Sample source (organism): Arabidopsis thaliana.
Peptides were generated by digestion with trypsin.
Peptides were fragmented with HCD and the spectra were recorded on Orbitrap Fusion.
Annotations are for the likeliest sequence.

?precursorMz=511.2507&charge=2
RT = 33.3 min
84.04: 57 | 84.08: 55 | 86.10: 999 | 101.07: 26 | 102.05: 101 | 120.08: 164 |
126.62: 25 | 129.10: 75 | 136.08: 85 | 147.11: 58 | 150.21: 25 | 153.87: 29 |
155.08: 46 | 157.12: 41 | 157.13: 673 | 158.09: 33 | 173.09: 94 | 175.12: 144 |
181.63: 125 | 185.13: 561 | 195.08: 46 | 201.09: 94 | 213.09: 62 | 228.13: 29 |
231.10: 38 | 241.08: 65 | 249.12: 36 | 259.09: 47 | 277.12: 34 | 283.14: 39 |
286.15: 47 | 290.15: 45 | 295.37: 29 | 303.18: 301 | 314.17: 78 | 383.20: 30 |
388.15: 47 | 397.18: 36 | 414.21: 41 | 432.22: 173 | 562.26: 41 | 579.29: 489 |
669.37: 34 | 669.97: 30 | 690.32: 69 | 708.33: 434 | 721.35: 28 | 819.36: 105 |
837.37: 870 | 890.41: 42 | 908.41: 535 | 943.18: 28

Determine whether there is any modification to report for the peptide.
No modifications to list.

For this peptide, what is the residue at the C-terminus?
Residue: arginine (R).

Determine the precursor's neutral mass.
1020.487 Da, i.e. (m/z − 1.00728) × 2.

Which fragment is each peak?
mz,ion
175.12,y1 +R
303.18,y2 +Q
432.22,y3 +E
579.29,y4 +F
290.15,y4^2
708.33,y5 +E
837.37,y6 +E
908.41,y7 +A
185.13,b2 +LA
314.17,b3 +E
158.09,y1-17
286.15,y2-17
414.21,y3-18
562.26,y4-17
690.32,y5-18
819.36,y6-18
157.13,a2
173.09,int(AE-28)
201.09,int(AE)
231.10,int(EE-28)
241.08,int(EE-18)
249.12,int(EF-28)
259.09,int(EE)
277.12,int(EF)
84.04,immonium E-18
86.10,immonium L/I
101.07,immonium Q
102.05,immonium E
120.08,immonium F

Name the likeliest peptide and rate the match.
1. LAEEFEQR - very strong, 99%

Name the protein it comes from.
Myosin-1 (VIII-1, Q9LHE9), residues 1077 to 1084; it is shared, with other genes numbering 4.

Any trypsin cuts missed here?
There are none.

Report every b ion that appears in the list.
b2 and b3.